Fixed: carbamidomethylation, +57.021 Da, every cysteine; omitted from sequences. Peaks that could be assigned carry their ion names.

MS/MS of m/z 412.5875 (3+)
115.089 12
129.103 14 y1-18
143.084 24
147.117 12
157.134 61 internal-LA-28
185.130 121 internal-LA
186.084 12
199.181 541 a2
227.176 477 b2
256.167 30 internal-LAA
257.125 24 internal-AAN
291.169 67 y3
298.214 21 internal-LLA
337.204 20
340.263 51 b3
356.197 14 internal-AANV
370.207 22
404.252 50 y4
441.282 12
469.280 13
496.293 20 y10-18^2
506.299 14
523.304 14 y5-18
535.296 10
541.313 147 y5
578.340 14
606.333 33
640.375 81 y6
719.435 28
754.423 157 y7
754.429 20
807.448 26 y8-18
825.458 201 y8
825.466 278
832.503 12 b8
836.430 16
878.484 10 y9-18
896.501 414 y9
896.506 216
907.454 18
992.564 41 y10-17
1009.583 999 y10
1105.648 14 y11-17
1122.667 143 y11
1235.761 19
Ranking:
1. LLLAANVHLGSK, probability 0.99
Monoisotopic mass: 1234.7398 Da
Precursor mass error: +0.7 ppm
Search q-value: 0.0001

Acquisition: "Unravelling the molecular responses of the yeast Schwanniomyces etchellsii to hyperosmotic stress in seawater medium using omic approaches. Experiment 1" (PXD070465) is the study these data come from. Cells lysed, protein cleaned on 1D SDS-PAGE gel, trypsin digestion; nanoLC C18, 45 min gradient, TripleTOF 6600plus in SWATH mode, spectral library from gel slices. Recorded for this sample: organism: Schwanniomyces etchellsii; strain: CECT 11406; material: yeast cells. Proteins were cut into peptides with trypsin. These spectra were measured on TripleTOF 6600+.